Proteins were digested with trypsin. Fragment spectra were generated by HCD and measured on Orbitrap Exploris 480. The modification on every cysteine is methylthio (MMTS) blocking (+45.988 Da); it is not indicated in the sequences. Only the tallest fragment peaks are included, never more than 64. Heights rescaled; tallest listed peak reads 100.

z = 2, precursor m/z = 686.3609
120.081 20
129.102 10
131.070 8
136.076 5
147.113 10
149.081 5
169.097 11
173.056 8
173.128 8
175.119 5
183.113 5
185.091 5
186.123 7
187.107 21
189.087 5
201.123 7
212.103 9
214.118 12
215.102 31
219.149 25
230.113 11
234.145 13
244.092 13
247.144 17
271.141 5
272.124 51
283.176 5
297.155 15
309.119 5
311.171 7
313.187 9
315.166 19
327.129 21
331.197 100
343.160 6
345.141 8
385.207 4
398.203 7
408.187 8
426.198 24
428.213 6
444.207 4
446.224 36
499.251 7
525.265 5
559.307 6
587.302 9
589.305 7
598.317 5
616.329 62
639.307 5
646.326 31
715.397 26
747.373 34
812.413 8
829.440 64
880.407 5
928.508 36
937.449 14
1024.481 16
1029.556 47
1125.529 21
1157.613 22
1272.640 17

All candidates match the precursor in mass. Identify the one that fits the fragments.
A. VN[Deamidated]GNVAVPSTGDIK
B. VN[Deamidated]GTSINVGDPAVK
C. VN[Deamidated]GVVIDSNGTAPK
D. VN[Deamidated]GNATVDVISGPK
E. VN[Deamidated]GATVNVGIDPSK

The peptide is VN[Deamidated]GATVNVGIDPSK (E). b and y ion matches: 5 for A, 5 for B, 5 for C, 6 for D and 16 for E.

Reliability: high
Ion assignments: 331.197 y3, 829.440 y8, 616.329 y6, 272.124 b3, 1029.556 y10, 928.508 y9, 446.224 y4, 215.102 b2, 715.397 y7, 426.198 b5-H2O, 1157.613 y12, 187.107 a2, 315.166 a4, 1272.640 y13, 234.145 y2, 244.092 int(N[Deamidated]GA), 214.118 int(VN), 230.113 int(GAT), 147.113 y1, 129.102 y1-H2O, 212.103 int(GAT-H2O), 313.187 y3-H2O, 345.141 int(N[Deamidated]GAT), 173.128 int(TV-CO), 812.413 y8-NH3, 173.056 int(N[Deamidated]G), 201.123 int(TV), 186.123 int(VN-CO), 343.160 b4, 559.307 y5, 428.213 y4-H2O, 185.091 int(PS), 271.141 int(NVG), 183.113 int(TV-H2O), 525.265 b6-H2O, 639.307 b7-H2O, 598.317 y6-H2O, 385.207 int(VGID), 444.207 b5